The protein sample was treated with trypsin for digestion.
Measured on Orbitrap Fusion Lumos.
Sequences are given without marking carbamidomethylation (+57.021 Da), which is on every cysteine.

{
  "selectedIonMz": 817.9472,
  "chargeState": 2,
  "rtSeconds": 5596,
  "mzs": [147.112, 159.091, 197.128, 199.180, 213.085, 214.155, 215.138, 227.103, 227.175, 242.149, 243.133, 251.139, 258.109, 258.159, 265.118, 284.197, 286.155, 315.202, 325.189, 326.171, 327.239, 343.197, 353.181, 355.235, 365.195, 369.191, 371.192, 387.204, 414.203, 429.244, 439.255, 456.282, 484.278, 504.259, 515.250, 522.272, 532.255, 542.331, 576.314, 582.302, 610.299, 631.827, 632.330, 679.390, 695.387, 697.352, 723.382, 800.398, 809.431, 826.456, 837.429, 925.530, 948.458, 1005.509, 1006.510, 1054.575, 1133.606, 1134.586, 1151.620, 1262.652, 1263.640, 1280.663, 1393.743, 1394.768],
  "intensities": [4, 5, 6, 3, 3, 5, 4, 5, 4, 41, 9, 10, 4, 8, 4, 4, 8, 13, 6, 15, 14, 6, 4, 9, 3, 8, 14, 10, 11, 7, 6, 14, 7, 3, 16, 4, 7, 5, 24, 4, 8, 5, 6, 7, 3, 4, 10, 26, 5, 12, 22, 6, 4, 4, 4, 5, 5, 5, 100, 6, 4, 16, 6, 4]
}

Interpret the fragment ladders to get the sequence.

The precursor sits at m/z 817.9472 with charge 2+, so the neutral mass is 1633.880 Da.

y ladder, starting at 19.018 for water plus a proton, read from the C-terminus:
y1 147.112: +128.094 = K
y3 315.202: +168.090 = tentatively A + P, order unknown
y4 429.244: +114.042 = N
y5 542.331: +113.087 = L/I
y6 679.390: +137.059 = H
y7 826.456: +147.066 = F
y8 925.530: +99.074 = V
y9 1054.575: +129.045 = E
y10 1151.620: +97.045 = P
y11 1280.663: +129.043 = E
y12 1393.743: +113.080 = L/I
Step from the final y ion to the whole peptide (MH+): 241.14 = tentatively L/I + Q, order unknown

b-ion ladder, read starting at the N-terminus, from a single proton (1.007):
b(n) 242.149: +241.142 = tentatively L/I + Q, order unknown
b(n) 355.235: +113.086 = L/I
b(n) 484.278: +129.043 = E
b(n) 809.431: +325.153 = residues left unassigned

That gives (241.142 Da)LEPEVFHLN(168.090 Da)K; these steps do not settle the rest. Each L may be isoleucine.

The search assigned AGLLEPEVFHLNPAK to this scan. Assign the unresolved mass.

AGL weighs 241.143, for the gap of 241.142.
PA weighs 168.090, for the gap of 168.090.
Total: 1633.883 Da calculated, 1633.880 Da from the precursor.

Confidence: confident
Fragment matches:
- y1, 147.112
- y3, 315.202
- y4, 429.244
- y5, 542.331
- y6, 679.390
- y7, 826.456
- y8, 925.530
- y9, 1054.575
- y10, 1151.620
- y10++, 576.314
- y11, 1280.663
- y12, 1393.743
- b3, 242.149
- b4, 355.235
- b5, 484.278
- b8, 809.431
- y10-H2O, 1133.606
- y10-NH3, 1134.586
- y11-H2O, 1262.652
- y11-NH3, 1263.640
- y11-H2O++, 631.827
- y11-NH3++, 632.330
- a3, 214.155
- a4, 327.239
- a5, 456.282
- internal LL-CO, 199.180
- internal LE-CO, 215.138
- internal EP, 227.103
- internal LL, 227.175
- internal LE, 243.133
- internal GLL, 284.197
- internal LNP, 325.189
- internal PEV, 326.171
- internal HLN, 365.195
- internal PEVFH, 610.299
- internal PEVFHL, 723.382